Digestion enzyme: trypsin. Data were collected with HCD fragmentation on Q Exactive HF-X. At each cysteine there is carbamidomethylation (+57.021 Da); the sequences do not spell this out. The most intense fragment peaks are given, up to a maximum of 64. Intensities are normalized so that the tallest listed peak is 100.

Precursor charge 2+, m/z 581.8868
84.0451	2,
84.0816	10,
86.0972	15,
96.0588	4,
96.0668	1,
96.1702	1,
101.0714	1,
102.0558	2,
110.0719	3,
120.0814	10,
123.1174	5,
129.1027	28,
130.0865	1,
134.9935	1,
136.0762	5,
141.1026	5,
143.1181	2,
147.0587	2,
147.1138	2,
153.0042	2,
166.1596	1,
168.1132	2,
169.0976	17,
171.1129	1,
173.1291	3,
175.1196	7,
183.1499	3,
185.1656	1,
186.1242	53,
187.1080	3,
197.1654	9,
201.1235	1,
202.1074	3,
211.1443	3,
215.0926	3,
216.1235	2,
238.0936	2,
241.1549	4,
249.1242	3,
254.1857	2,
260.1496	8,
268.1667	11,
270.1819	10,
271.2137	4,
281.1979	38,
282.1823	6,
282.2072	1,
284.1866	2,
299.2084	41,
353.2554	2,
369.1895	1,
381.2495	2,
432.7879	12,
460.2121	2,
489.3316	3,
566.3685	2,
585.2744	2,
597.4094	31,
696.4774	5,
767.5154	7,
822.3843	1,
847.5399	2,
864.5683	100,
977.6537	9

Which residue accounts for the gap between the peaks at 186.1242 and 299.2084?
Gap: 113.0842 | Match: leucine or isoleucine (L/I) | Residue mass: 113.0841

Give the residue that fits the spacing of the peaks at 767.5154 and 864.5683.
The separation is 97.0529, consistent with proline (P) at residue mass 97.0528.

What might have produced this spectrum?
{"GKLPAVPIIVR": 0.99}

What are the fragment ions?
175.1196	y1
597.4094	y5
696.4774	y6
767.5154	y7
864.5683	y8
432.7879	y8++
977.6537	y9
489.3316	y9++
186.1242	b2
299.2084	b3
566.3685	b6
847.5399	y8-NH3
168.1132	b2-H2O
169.0976	b2-NH3
281.1979	b3-H2O
282.1823	b3-NH3
271.2137	a3
143.1181	internal AV-CO
171.1129	internal AV
183.1499	internal LP-CO
211.1443	internal LP
268.1667	internal PAV
381.2495	internal LPAV
84.0816	immonium K-NH3
86.0972	immonium L/I

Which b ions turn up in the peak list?
b2, b3 and b6.

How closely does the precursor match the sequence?
Error in ppm: -0.6 (calculated m/z 581.8872).

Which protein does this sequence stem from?
Large ribosomal subunit protein uL15/eL18 domain-containing protein (Esi_0032_0042, D7FX12), residues 114 to 124.